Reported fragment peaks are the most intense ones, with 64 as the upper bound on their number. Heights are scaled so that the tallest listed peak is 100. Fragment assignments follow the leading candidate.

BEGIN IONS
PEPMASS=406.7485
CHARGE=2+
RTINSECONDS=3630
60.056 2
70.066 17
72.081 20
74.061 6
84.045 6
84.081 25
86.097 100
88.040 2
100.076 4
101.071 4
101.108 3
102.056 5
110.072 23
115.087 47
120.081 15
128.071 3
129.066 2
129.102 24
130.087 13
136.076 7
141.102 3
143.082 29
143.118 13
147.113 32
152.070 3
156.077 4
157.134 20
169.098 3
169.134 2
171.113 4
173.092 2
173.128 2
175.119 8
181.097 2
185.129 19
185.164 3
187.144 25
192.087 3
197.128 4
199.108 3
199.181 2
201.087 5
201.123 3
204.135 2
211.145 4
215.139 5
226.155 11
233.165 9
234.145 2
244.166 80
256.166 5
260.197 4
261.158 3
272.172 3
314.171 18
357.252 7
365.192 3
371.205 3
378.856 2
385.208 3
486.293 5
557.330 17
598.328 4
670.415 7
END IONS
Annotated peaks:
imm P 70.066
imm E-H2O 84.045
imm K-NH3 84.081
imm L/I 86.097
imm K 101.108
imm E 102.056
a2 115.087
y1-H2O 129.102
y1-NH3 130.087
b2 143.082
y1 147.113
internal AL-CO 157.134
internal AE-CO 173.092
internal AL 185.129
internal AE 201.087
internal IP 211.145
y2-H2O 226.155
y2 244.166
b3 256.166
internal LAE 314.171
y3 357.252
internal ALAE 385.208
y4 486.293
y5 557.330
y6 670.415
Best match: AALAEIPK - very strong
Modified residues: none
Formula: C37H65N9O11
Calculated monoisotopic mass: 811.4804 Da
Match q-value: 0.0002
Protein: Protein transport protein Sec24C (sec-24.1, Q19371)
Position in protein: 630-637
Species: Caenorhabditis elegans

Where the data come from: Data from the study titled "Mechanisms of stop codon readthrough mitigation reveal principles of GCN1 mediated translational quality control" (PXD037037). Species in the dataset: Caenorhabditis elegans and Homo sapiens. Protein cleavage by trypsin. Spectra were acquired by HCD fragmentation; the instrument was Q Exactive HF.